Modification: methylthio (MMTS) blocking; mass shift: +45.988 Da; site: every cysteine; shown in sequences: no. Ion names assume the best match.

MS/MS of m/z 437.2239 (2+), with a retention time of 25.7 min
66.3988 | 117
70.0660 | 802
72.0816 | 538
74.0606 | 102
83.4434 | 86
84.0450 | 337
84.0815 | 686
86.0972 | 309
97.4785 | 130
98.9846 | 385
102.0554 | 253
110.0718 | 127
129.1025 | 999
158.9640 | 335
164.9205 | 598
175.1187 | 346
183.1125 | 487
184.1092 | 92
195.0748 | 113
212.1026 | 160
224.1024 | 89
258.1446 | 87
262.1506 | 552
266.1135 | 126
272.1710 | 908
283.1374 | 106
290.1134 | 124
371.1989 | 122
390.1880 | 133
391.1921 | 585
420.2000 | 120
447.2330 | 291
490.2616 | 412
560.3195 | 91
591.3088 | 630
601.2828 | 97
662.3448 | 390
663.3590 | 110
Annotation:
- 175.12: y1+
- 262.15: y2+
- 391.19: y3+
- 490.26: y4+
- 591.31: y5+
- 662.34: y6+
- 212.10: b2+
- 283.14: b3+
- 371.20: y7-H2O++
- 195.07: b2-NH3+
- 266.11: b3-NH3+
- 184.11: a2+
- 70.07: immonium P
- 72.08: immonium V
- 74.06: immonium T
- 84.05: immonium E-H2O
- 102.06: immonium E
Call: NPATVESR
Confidence: 99%
Molecular formula: C35H60N12O14
Bonds covered: 6 of 7
Protein match: Cytoplasmic tRNA 2-thiolation protein 2 (NCS2, P53923)
Taxon: Saccharomyces cerevisiae
Order not shown by the fragments: N1-P2

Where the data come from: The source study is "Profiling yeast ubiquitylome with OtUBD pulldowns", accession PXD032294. The material is from Saccharomyces cerevisiae. Proteins were subjected to digestion with trypsin. The instrument in this experiment was Q Exactive.